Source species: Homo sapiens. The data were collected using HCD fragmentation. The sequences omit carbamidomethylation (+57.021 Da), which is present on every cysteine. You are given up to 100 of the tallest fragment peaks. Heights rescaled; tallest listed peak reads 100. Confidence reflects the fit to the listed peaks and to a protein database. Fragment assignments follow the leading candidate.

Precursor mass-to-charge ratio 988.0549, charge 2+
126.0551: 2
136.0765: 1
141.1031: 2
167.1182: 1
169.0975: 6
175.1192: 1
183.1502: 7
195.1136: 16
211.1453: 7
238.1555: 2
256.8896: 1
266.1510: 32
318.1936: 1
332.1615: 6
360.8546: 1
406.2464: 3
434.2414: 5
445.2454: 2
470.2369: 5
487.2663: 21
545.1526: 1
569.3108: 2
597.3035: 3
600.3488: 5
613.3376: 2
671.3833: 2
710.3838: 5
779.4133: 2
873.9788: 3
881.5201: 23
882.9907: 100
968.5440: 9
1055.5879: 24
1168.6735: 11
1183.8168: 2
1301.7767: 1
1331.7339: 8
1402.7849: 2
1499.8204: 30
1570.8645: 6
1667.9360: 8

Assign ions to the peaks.
y1+ +R 175.1192
y4+ +PSQ 487.2663
y5+ +L 600.3488
y6+ +A 671.3833
y8+ +PL 881.5201
y9+ +S 968.5440
y10+ +S 1055.5879
y11+ +L 1168.6735
y12+ +Y 1331.7339
y13+ +A 1402.7849
y14+ +P 1499.8204
y15+ +A 1570.8645
y16+ +P 1667.9360
y17++ +P 882.9907
b2+ +PL 211.1453
y4-NH3+ 470.2369
y17-H2O++ 873.9788
a2+ 183.1502
int(PA-CO) 141.1031
int(PP-CO) 167.1182
int(PA) 169.0975
int(PP) 195.1136
int(PPA) 266.1510
int(PAY) 332.1615
int(PPAPA) 434.2414
int(PAYL) 445.2454
int(PPAPAY) 597.3035
int(PAPAYL) 613.3376
imm(Y) 136.0765

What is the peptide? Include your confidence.
PLPPAPAYLSSPLALPSQR
Estimated probability: 0.99

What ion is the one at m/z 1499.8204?
m/z 1499.8204 corresponds to y14+, i.e. the last 14 residues (PAYLSSPLALPSQR), charge 1+.

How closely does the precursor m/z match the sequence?
With a calculated m/z of 988.0542, the error comes to +0.7 ppm.